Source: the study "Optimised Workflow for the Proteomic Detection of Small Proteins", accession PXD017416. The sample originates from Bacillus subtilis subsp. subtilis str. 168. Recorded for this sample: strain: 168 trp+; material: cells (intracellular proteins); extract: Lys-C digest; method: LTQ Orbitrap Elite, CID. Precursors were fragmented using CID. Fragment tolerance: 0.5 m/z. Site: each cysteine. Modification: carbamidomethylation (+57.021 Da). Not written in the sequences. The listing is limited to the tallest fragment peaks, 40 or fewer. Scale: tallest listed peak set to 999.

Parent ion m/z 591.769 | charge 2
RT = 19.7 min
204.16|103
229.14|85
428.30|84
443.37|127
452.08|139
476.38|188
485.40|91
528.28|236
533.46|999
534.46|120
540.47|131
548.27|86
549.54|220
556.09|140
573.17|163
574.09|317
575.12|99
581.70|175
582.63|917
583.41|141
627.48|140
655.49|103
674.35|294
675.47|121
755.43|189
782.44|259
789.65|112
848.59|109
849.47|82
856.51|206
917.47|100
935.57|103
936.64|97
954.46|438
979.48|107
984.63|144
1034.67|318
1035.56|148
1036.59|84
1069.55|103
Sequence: LDGDSNDYVGK
Estimated probability: 0.99
Other candidates: n/a
Calculated mass: 1181.5200 Da
Intensity explained: 26%
Backbone bonds with an ion: 4 of 10
From protein: Glutamate synthase [NADPH] large chain (gltA, P39812)
Observed mass: 1181.523 Da
Termini: one end was not made by the enzyme
Order not fixed by the main ion series: G3-D4, S5-V9, G10-K11
What each peak is:
m/z 204.16: y2+
m/z 782.44: y7+
m/z 954.46: y9+
m/z 1069.55: y10+
m/z 229.14: b2+
m/z 979.48: b9+
m/z 582.63: p-H2O++